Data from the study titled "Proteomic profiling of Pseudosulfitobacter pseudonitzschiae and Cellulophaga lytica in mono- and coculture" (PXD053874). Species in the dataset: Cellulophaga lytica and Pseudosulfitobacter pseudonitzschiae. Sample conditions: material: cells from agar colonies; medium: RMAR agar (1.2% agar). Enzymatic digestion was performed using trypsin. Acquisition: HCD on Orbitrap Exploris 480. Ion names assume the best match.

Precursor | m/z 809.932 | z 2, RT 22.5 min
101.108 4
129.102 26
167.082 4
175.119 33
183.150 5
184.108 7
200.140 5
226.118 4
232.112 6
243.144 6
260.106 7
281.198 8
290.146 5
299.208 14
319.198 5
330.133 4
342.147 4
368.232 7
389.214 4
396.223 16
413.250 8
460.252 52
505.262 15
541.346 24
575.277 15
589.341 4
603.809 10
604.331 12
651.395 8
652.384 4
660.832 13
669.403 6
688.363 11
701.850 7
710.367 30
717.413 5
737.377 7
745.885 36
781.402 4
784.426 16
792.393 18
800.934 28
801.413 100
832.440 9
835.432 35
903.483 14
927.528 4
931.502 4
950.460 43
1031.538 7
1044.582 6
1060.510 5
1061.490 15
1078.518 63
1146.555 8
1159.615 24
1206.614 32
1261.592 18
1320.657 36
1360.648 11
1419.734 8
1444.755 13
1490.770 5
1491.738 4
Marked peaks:
y1: 175.12
y2: 290.15
y3: 389.21
y4: 460.25
y5: 575.28
y6: 688.36
y7: 835.43
y8: 950.46
y9: 1078.52
y10: 1206.61
y10++: 603.81
y11: 1320.66
y11++: 660.83
y12: 1419.73
y12++: 710.37
y13: 1490.77
y13++: 745.89
b2: 200.14
b3: 299.21
b4: 413.25
b5: 541.35
b6: 669.40
b7: 784.43
b8: 931.50
b9: 1044.58
b10: 1159.62
b13: 1444.76
y9-H2O: 1060.51
y9-NH3: 1061.49
y12-NH3++: 701.85
y13-NH3++: 737.38
b3-H2O: 281.20
b4-NH3: 396.22
b6-H2O: 651.40
b6-NH3: 652.38
a1: 101.11
p-H2O++: 800.93
p-NH3++: 801.41
internal-NK: 243.14
What it could be:
- KAVNKQDFLDAVDR (prob. 99%)
Formula: C70H115N21O23
Calculated monoisotopic mass: 1617.8475 Da
Source protein: ATP-dependent zinc metalloprotease FtsH (ftsH, F0RAL5)
Protein positions: 423-436
Protein's organism: Cellulophaga lytica
Precursor neutral mass: 1617.849 Da
Order not shown by the fragments: none
Likely also present: QMVDDQADIVGETAK, 2+, precursor 810.38. Ions: b2 260.11, y3 319.20, y5 505.26, y6 604.33, y7 717.41, y8 832.44, y9 903.48, y10 1031.54, y12 1261.59